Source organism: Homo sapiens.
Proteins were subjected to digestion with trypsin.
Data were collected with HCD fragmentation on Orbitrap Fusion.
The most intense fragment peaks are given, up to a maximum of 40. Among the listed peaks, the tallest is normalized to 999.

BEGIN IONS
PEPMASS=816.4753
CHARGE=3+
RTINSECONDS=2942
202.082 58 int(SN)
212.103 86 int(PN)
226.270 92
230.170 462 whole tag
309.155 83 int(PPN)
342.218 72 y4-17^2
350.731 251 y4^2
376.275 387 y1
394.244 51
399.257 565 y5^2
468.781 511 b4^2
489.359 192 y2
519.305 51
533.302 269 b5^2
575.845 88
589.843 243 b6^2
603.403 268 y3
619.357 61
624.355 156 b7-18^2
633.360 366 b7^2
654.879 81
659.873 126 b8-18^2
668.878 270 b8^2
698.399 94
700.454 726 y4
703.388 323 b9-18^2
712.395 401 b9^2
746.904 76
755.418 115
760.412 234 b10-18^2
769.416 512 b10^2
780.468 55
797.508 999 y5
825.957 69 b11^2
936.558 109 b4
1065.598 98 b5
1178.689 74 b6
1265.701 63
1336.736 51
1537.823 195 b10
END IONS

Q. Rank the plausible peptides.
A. (+229.16)-SK(+229.16)FDELSASNLPPNLK(+229.16)
Probability correct: 99%